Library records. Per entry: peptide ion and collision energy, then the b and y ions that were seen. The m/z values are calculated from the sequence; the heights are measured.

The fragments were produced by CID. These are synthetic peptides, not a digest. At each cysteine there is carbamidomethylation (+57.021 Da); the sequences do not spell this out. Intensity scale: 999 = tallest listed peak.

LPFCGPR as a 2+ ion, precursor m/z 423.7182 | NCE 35
211.144: 50 b(2), 245.116: 10 y(4)++, 272.172: 10 y(2), 318.650: 120 y(5)++, 329.193: 70 y(3),
358.213: 30 b(3), 367.176: 999 y(6)++, 489.224: 90 y(4), 518.243: 20 b(4), 636.292: 260 y(5),
733.345: 130 y(6)

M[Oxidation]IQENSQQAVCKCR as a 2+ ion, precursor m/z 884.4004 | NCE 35
335.150: 307 y(2), 389.185: 77 b(3), 463.245: 154 y(3), 623.275: 999 y(4), 690.311: 538 y(11)++,
722.344: 307 y(5), 754.341: 154 y(12)++, 793.381: 461 y(6), 921.439: 230 y(7), 1049.498: 154 y(8),
1136.530: 154 y(9), 1250.573: 384 y(10), 1593.682: 154 b(13)

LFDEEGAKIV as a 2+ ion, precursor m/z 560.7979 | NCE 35
231.170: 250 y(2), 244.166: 10 y(5)++, 261.160: 190 b(2), 359.265: 230 y(3), 373.208: 20 y(7)++,
376.187: 110 b(3), 430.302: 70 y(4), 430.722: 20 y(8)++, 445.716: 220 b(8)++, 487.324: 280 y(5),
502.258: 809 b(9)++, 504.256: 70 y(9)++, 505.229: 110 b(4), 616.366: 170 y(6), 634.272: 130 b(5),
691.293: 30 b(6), 745.409: 140 y(7), 762.330: 300 b(7), 860.436: 679 y(8), 890.425: 999 b(8),
1003.509: 559 b(9), 1007.504: 50 y(9)

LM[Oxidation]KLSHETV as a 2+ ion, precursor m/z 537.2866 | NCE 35
219.134: 143 y(2), 261.127: 262 b(2), 348.177: 48 y(3), 389.222: 95 b(3), 407.227: 71 y(7)++,
428.223: 285 b(7)++, 478.747: 999 b(8)++, 480.745: 285 y(8)++, 485.235: 166 y(4), 502.306: 190 b(4),
572.267: 143 y(5), 589.338: 71 b(5), 685.352: 214 y(6), 726.397: 143 b(6), 813.446: 452 y(7),
855.439: 238 b(7)

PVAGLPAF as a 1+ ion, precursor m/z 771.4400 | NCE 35
237.123: 20 y(2), 268.166: 60 b(3), 325.187: 170 b(4), 334.176: 290 y(3), 438.271: 999 b(5),
447.260: 30 y(4), 504.282: 20 y(5), 535.324: 70 b(6), 575.319: 80 y(6), 606.361: 250 b(7)

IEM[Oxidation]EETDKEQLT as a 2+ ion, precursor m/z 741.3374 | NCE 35
233.150: 20 y(2), 390.169: 10 b(3), 519.212: 20 b(4), 561.237: 40 b(9)++, 618.346: 40 y(5),
620.274: 60 y(10)++, 625.266: 400 b(10)++, 648.255: 70 b(5), 681.808: 999 b(11)++, 684.795: 20 y(11)++,
733.373: 30 y(6), 749.302: 20 b(6), 834.420: 60 y(7), 864.329: 70 b(7), 963.463: 20 y(8),
992.424: 50 b(8), 1092.505: 20 y(9), 1121.467: 80 b(9), 1239.541: 20 y(10), 1249.525: 220 b(10)

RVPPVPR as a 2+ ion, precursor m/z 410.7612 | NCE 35
175.119: 220 y(1), 225.645: 20 b(4)++, 234.650: 20 y(4)++, 256.177: 260 b(2), 272.172: 170 y(2),
283.176: 400 y(5)++, 323.705: 20 b(6)++, 332.711: 40 y(6)++, 353.230: 40 b(3), 371.240: 40 y(3),
450.282: 30 b(4), 468.293: 130 y(4), 549.351: 849 b(5), 565.346: 999 y(5), 646.404: 190 b(6),
664.414: 579 y(6)

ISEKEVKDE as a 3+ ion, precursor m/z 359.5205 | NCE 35
201.123: 20 b(2), 330.166: 10 b(3), 343.690: 10 b(6)++, 374.198: 20 y(6)++, 391.182: 10 y(3),
438.719: 110 y(7)++, 465.251: 30 b(8)++, 482.235: 999 y(8)++, 490.251: 10 y(4)